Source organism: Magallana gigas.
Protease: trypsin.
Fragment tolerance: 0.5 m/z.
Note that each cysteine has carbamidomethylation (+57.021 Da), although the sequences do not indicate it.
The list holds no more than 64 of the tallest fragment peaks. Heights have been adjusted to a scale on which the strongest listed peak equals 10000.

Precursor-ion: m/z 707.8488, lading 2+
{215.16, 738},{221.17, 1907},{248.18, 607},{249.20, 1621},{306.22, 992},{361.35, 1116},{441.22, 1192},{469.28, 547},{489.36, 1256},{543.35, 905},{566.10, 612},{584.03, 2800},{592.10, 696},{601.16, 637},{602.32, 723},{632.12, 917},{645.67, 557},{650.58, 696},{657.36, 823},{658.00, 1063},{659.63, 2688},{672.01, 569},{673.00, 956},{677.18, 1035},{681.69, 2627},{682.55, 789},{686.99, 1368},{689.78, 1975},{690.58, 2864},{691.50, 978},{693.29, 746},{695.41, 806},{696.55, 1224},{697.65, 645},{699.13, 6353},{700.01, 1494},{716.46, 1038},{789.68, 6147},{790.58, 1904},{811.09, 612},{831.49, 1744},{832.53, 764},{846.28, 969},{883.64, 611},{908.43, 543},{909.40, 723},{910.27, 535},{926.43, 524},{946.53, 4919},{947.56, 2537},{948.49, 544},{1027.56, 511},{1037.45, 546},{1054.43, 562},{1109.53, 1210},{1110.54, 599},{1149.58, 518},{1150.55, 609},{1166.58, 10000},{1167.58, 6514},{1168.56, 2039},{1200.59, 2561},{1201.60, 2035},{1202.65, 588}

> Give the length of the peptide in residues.
The peptide has 12 residues.

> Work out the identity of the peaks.
* 1166.58 = y_10
* 699.13 = precursor-H2O 2+
* 946.53 = y_8
* 584.03 = y_10 2+
* 947.56 = y_8 isotope
* 221.17 = a_2
* 831.49 = y_7
* 249.20 = b_2
* 489.36 = y_4
* 1109.53 = y_9
* 441.22 = a_4
* 361.35 = y_3
* 716.46 = y_6
* 306.22 = b_3
* 657.36 = y_11 2+
* 832.53 = y_7 isotope
* 602.32 = y_5
* 909.40 = b_8-NH3
* 1150.55 = b_10-NH3
* 248.18 = y_2
* 1110.54 = y_9 isotope
* 1054.43 = b_9
* 469.28 = b_4
* 1037.45 = b_9-NH3
* 908.43 = b_8-H2O
* 910.27 = b_8-NH3 isotope
* 926.43 = b_8

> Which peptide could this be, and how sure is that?
TFGYDDNLQLTK, 0.99

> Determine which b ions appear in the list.
b2, b3, b4, b8 and b9.

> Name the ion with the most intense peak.
The ion at m/z 1166.58 is y_10, corresponding to the last 10 residues (GYDDNLQLTK), charge 1+.